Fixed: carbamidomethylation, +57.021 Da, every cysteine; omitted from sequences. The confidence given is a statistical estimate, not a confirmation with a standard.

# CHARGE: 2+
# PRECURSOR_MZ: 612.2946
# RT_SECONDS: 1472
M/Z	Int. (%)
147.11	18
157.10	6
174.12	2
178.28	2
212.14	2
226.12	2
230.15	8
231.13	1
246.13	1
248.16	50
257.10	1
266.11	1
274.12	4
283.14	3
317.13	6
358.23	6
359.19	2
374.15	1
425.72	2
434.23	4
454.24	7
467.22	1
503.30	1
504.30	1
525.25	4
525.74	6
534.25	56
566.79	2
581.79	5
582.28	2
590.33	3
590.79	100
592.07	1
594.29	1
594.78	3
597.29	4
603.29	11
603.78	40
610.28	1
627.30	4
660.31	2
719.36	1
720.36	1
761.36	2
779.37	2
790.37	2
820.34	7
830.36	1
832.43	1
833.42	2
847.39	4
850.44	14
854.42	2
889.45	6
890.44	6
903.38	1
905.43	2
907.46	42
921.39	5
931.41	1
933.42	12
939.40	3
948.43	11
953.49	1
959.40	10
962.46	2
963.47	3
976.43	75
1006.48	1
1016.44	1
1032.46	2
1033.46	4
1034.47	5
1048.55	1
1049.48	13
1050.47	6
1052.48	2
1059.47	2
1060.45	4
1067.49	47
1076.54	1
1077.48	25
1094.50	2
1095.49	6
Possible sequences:
1) (carb)-ICGPRYGETK (90%)
Error: -1.5 ppm | Share of listed intensity explained: 70% | Bonds covered: 8 of 9 | Taxon: Homo sapiens | Neutral mass: 1222.575 Da
Peak labels:
| m/z | ion |
|---|---|
| 147.11 | y1 |
| 157.10 | b1 |
| 230.15 | y2-H2O |
| 231.13 | y2-NH3 |
| 248.16 | y2 |
| 317.13 | b2 |
| 359.19 | y3-H2O |
| 374.15 | b3 |
| 425.72 | y7^2 |
| 434.23 | y4 |
| 454.24 | y8^2 |
| 525.25 | y9-H2O^2 |
| 525.74 | y9-NH3^2 |
| 534.25 | y9^2 |
| 597.29 | y5 |
| 603.29 | p-H2O^2 |
| 603.78 | p-NH3^2 |
| 610.28 | b5-NH3 |
| 627.30 | b5 |
| 790.37 | b6 |
| 830.36 | b7-NH3 |
| 832.43 | y7-H2O |
| 833.42 | y7-NH3 |
| 847.39 | b7 |
| 850.44 | y7 |
| 889.45 | y8-H2O |
| 890.44 | y8-NH3 |
| 907.46 | y8 |
| 948.43 | a8 |
| 959.40 | b8-NH3 |
| 976.43 | b8 |
| 1049.48 | y9-H2O |
| 1050.47 | y9-NH3 |
| 1059.47 | b9-H2O |
| 1060.45 | b9-NH3 |
| 1067.49 | y9 |
| 1077.48 | b9 |

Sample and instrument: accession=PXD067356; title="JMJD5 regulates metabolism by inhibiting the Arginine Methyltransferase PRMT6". The study covers Homo sapiens and Mus musculus. Sample details: genotype: JMJD5 wild type. Proteolytic enzyme: trypsin. Recorded with HCD fragmentation (instrument: Orbitrap Fusion Lumos).